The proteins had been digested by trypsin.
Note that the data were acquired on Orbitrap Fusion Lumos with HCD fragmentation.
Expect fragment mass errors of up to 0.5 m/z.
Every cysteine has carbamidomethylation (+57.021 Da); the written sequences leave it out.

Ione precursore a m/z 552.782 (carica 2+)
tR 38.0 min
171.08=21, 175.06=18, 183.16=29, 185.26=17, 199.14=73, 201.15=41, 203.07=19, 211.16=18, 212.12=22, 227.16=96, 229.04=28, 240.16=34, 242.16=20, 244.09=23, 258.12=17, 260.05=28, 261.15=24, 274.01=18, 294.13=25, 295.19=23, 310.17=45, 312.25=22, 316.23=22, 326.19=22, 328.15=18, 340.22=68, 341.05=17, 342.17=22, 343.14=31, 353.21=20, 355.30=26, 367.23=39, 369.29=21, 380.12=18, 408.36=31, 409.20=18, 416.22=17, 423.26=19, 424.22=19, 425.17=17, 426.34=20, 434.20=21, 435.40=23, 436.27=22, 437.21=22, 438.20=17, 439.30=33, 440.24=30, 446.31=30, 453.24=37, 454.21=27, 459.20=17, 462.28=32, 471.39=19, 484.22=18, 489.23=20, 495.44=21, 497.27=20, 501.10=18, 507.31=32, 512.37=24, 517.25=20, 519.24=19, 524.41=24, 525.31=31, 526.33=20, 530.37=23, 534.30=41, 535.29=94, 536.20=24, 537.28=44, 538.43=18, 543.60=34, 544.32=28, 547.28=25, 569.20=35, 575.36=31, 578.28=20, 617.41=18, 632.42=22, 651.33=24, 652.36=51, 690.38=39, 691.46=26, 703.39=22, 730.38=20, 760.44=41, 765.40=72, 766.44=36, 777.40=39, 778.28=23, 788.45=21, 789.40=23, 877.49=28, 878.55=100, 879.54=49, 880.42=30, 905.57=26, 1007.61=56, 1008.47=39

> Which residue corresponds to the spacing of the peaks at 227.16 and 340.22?
Taking the difference yields 113.06, in agreement with leucine or isoleucine (L/I), residue mass 113.08.

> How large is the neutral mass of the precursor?
Taking the proton mass 1.00728 off the m/z and then multiplying by 2 gives 1103.549 Da.

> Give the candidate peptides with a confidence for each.
(pyro)-QDLNDLIYK
Est. probability: 99%
Could also be: none found

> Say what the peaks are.
310.17: y2
423.26: y3
651.33: y5
326.19: y5++
765.40: y6
878.55: y7
497.27: y8++
227.16: b2
340.22: b3
569.20: b5
437.21: b4-NH3
777.40: b7-H2O
199.14: a2
312.25: a3
543.60: p-H2O++
766.44: y6 isotope
778.28: b7-H2O isotope
879.54: y7 isotope

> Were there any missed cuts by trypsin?
Count: 0.

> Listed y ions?
y2, y3, y5, y6, y7 and y8.

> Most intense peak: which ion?
The signal at m/z 878.55 corresponds to y7, namely the last 7 residues (LNDLIYK), charge 1+.